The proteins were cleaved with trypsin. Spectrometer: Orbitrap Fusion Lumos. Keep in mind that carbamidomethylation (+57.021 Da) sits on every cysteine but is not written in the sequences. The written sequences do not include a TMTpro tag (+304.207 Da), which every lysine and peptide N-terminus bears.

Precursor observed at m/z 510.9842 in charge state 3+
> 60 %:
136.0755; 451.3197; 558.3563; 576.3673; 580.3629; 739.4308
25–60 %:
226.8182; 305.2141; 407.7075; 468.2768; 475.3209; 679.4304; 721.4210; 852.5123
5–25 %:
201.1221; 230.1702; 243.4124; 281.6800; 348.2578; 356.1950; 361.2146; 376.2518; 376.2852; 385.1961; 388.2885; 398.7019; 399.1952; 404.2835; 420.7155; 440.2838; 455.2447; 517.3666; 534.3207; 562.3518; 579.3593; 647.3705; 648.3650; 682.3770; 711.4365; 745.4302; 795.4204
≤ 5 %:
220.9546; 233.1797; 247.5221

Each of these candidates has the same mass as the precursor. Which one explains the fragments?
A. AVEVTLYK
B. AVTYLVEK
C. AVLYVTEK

B, sequence AVTYLVEK. A count of matched b and y ions gives 3 for A, 8 for B and 4 for C.

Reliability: very strong, 99%
Fragment matches: 136.0755 (imm Y) | 201.1221 (VT internal) | 281.6800 (y(2)-H2O^2) | 305.2141 (tag ion) | 348.2578 (a(1)) | 376.2518 (b(1)) | 451.3197 (y(1)) | 475.3209 (b(2)) | 558.3563 (b(3)-H2O) | 562.3518 (y(2)-H2O) | 576.3673 (b(3)) | 580.3629 (y(2)) | 679.4304 (y(3)) | 711.4365 (a(4)) | 721.4210 (b(4)-H2O) | 739.4308 (b(4)) | 852.5123 (b(5))